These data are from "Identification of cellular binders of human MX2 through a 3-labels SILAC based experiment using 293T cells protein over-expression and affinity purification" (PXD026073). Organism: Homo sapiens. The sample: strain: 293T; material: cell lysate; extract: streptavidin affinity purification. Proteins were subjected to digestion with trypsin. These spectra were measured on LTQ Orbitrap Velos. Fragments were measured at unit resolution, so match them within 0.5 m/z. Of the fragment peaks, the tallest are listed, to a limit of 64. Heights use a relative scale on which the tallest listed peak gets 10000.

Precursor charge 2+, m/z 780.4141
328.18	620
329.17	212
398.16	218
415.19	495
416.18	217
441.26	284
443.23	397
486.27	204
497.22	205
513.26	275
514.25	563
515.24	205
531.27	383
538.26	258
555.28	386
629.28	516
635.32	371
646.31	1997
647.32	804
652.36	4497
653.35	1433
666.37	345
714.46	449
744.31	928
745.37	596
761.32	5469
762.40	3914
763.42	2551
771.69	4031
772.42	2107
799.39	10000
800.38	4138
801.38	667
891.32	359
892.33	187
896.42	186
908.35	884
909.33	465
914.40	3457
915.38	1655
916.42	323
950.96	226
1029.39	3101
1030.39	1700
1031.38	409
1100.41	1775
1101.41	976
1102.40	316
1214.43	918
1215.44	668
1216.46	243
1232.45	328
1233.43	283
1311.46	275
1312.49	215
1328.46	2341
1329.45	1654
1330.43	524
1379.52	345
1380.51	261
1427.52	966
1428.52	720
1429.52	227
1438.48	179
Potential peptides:
1. K(+4.03)VNNADDFPNLFR(+6.02) | 99%
Modified residues: a SILAC label on K1 and a heavy SILAC label on R13; Mass error: -0.1 ppm; Intensity explained: 78%; Bonds covered: 12 of 12; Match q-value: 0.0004
Interpreted peaks:
y3	441.26
b4-NH3	443.23
b5-H2O	513.26
b5-NH3	514.25
b5	531.27
y4-NH3	538.26
y4	555.28
b6-NH3	629.28
y5-NH3	635.32
b6	646.31
b6 isotope	647.32
y5	652.36
y5 isotope	653.35
y12^2	714.46
b7-NH3	744.31
b7	761.32
precursor-H2O^2	771.69
y6	799.39
y6 isotope	800.38
b8-NH3	891.32
b8-NH3 isotope	892.33
y7-H2O	896.42
b8	908.35
b8 isotope	909.33
y7	914.40
y7 isotope	915.38
y8	1029.39
y8 isotope	1030.39
y9	1100.41
y10	1214.43
b11	1232.45
b11 isotope	1233.43
y11-NH3	1311.46
y11-NH3 isotope	1312.49
y11	1328.46
y11 isotope	1329.45
b12	1379.52
b12 isotope	1380.51
y12	1427.52
y12 isotope	1428.52